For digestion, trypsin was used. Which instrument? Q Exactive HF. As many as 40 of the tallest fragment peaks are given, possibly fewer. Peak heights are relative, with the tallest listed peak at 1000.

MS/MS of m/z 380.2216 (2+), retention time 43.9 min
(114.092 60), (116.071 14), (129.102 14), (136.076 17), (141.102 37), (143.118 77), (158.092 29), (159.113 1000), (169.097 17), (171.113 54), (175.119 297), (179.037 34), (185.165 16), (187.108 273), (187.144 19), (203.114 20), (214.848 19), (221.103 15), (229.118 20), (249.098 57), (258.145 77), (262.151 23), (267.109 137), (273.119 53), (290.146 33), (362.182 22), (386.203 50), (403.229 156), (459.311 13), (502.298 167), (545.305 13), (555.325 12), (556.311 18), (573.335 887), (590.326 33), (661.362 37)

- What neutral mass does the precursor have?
  The neutral mass is 758.429 Da, from (m/z − 1.00728) × 2.

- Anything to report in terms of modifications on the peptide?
  None to report.

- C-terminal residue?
  R, that is, arginine.

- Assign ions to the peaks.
  175.119 y(1)
290.146 y(2)
403.229 y(3)
502.298 y(4)
573.335 y(5)
187.108 b(2)
258.145 b(3)
158.092 y(1)-17
273.119 y(2)-17
386.203 y(3)-17
555.325 y(5)-18
556.311 y(5)-17
169.097 b(2)-18
159.113 a(2)
143.118 VA-28 internal
171.113 VA internal
229.118 LD internal

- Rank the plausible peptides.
  SVAVLDR
Conf.: very high

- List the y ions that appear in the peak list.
  y1, y2, y3, y4 and y5.

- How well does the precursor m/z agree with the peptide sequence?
  Using the theoretical m/z of 380.2216, one obtains an error of 0.0 ppm.